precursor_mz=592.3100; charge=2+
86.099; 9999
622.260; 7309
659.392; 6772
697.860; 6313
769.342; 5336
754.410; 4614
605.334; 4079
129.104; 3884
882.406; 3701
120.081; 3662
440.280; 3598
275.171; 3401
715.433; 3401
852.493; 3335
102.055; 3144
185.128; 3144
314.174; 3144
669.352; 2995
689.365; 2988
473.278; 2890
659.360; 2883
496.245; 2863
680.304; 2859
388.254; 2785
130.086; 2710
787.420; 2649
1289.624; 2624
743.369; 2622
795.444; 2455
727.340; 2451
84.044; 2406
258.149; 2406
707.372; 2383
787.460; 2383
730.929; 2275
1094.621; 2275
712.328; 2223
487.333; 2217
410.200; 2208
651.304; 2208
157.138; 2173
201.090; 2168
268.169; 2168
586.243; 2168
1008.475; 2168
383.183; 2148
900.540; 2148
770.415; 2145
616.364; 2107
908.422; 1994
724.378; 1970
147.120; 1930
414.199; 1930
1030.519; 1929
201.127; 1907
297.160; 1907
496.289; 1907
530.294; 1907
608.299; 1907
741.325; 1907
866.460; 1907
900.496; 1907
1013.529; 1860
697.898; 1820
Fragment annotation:
275.171	y2
616.364	y5
770.415	y7
414.199	b4
724.378	b7
129.104	y1-H2O
130.086	y1-NH3
258.149	y2-NH3
84.044	E-H2O immonium
102.055	E immonium
Best hit: NVAEPGRGQQK
Estimated probability: 0.90
Chemical formula: C48H82N18O17; Calculated mass: 1182.6105 Da; Mass error: -4.3 ppm; Protein: WAP four-disulfide core domain protein 1 (WFDC1, Q9HC57); Taxon: Homo sapiens; Residues whose order the peaks leave open: N1-E4, P5-G6, G8-Q9, Q10-K11

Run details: This sample is of Homo sapiens origin. The peptides come from proteins digested with trypsin. Instrument for these spectra: TripleTOF 5600.